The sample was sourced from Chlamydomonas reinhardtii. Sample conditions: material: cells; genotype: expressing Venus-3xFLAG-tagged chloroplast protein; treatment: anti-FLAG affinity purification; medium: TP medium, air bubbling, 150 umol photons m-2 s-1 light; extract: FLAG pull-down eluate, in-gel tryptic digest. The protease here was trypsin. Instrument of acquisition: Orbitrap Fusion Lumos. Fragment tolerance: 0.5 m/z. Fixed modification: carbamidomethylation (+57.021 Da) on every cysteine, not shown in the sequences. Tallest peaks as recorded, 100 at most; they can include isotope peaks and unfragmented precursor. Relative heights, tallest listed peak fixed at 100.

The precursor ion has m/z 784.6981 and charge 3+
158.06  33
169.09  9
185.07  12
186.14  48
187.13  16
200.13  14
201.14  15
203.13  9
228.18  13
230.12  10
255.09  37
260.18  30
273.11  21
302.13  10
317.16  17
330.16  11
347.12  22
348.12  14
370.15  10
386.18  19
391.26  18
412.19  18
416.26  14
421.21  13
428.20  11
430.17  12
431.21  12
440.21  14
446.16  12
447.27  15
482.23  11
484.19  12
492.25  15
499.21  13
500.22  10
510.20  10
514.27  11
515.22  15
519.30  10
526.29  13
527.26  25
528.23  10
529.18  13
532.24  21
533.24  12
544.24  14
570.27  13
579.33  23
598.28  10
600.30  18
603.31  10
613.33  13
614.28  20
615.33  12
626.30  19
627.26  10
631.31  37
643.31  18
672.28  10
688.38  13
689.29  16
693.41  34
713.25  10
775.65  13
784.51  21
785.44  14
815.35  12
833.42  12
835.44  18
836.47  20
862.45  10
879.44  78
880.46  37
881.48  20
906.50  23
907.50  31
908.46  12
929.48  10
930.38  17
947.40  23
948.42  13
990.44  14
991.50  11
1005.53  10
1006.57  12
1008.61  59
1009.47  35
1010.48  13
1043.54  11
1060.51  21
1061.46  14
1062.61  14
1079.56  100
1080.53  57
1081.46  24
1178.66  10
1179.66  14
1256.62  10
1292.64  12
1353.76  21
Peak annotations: 158.06 (a2); 169.09 (b2-NH3); 186.14 (b2); 255.09 (b3-H2O); 260.18 (y2); 273.11 (b3); 386.18 (b4-H2O); 391.26 (y3); 492.25 (y4); 514.27 (b5-H2O); 515.22 (b5-NH3); 532.24 (b5); 579.33 (y5); 603.31 (a6); 613.33 (b6-H2O); 614.28 (b6-NH3); 631.31 (b6); 693.41 (y6); 815.35 (b8-H2O); 833.42 (b8); 862.45 (y8-NH3); 879.44 (y8); 880.46 (y8 13C); 930.38 (b9-NH3); 947.40 (b9); 948.42 (b9 13C); 990.44 (y9-H2O); 1008.61 (y9); 1009.47 (y9 13C); 1060.51 (b10); 1061.46 (b10 13C); 1079.56 (y10); 1080.53 (y10 13C); 1178.66 (y11); 1292.64 (y12)
Peptide: NASMQVSDNLNVAEGENSTMLK (0.99)
PTMs: none | Precursor mass error: -0.4 ppm | Species: Chlamydomonas reinhardtii